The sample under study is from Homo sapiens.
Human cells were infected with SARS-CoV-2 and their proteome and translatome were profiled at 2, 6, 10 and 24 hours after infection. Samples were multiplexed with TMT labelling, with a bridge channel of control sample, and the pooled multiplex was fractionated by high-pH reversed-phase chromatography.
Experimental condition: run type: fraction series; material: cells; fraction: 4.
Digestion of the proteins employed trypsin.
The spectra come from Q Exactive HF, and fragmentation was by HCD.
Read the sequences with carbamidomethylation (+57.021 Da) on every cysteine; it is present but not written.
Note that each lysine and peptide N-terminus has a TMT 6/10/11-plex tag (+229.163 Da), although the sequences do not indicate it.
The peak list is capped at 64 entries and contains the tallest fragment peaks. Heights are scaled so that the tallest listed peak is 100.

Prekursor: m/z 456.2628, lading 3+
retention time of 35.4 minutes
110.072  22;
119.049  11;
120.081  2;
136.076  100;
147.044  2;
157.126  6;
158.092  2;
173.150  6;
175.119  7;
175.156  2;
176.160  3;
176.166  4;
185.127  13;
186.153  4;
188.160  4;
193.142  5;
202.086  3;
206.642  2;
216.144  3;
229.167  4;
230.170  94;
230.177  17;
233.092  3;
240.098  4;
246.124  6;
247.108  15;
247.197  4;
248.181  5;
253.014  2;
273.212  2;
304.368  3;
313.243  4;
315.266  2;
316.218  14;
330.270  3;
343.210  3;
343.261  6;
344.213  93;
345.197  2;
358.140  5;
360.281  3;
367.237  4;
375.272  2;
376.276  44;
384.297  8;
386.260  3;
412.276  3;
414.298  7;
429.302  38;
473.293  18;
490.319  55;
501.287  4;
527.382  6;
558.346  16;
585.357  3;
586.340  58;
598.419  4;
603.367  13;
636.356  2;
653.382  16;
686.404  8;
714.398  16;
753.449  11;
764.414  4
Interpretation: NLEQYNK - 0.95
Modifications: only the fixed ones | Monoisotopic mass: 1365.7658 Da | Matched intensity: 69% | Backbone bonds with an ion: 5 of 6 | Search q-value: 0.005 | Protein: Structural maintenance of chromosomes protein 3 (SMC3, Q9UQE7) | Position in protein: 430-436 | Taxon: Homo sapiens | Measured neutral mass: 1365.767 Da | Order not shown by the fragments: L2-E3
Assigned peaks: 136.076 (Y immonium); 230.170 (whole tag); 316.218 (a1+); 344.213 (b1+); 376.276 (y1+); 429.302 (a2+); 473.293 (y2-NH3+); 490.319 (y2+); 558.346 (a3+); 586.340 (b3+); 636.356 (y3-NH3+); 653.382 (y3+); 686.404 (a4+); 714.398 (b4+); 764.414 (y4-NH3+)